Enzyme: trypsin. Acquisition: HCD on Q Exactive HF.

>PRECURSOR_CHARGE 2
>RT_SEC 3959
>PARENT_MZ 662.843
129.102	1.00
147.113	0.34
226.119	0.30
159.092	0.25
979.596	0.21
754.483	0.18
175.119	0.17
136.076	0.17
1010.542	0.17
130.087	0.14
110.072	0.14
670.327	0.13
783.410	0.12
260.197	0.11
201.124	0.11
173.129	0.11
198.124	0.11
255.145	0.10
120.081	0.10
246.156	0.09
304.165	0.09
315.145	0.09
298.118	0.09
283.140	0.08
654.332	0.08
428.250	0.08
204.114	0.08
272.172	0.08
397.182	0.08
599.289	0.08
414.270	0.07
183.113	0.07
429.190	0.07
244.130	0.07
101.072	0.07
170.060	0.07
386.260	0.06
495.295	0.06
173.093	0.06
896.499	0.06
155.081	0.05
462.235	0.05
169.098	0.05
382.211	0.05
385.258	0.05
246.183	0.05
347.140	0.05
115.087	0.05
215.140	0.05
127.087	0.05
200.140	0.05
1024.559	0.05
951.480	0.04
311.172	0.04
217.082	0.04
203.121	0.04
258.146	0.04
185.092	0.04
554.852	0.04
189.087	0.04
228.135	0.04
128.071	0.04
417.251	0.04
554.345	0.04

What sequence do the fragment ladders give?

The precursor ion (m/z 662.843, charge 2+) has a neutral mass of 1323.671 Da.

The y series goes from the C-terminus, and its starting value is water plus a proton (19.018):
y1 175.119: +156.101 = R
y2 246.156: +71.037 = A
y4 462.235: +216.079 = a gap (could be D + T, or E + S, in either order)
y5 599.289: +137.054 = H
y6 670.327: +71.038 = A
y7 783.410: +113.083 = L/I
y8 896.499: +113.089 = L/I
y9 1010.542: +114.043 = N
How far from the last y ion to MH+? 314.14 = a gap (could be Q + W, in either order)

The b ions, taken from the N-terminus, build up from a proton (1.007):
b2 315.145: +314.138 = a gap (could be Q + W, in either order)
b3 429.190: +114.045 = N

Together the steps give [314.138 Da]NLLAH[216.079 Da]AR, with each open stretch written as its mass. Any L could be I.

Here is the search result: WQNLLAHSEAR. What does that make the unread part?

WQ weighs 314.138, for the gap of 314.138.
SE weighs 216.075, for the gap of 216.079.
Peptide mass: 1323.668 Da (calculated).

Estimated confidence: 99%
Matched peaks: 101.072 immonium Q, 110.072 immonium H, 159.092 immonium W, 175.119 y1, 246.156 y2, 298.118 b2-NH3, 315.145 b2, 429.190 b3, 462.235 y4, 599.289 y5, 654.332 precursor-NH3²⁺, 670.327 y6, 783.410 y7, 896.499 y8, 1010.542 y9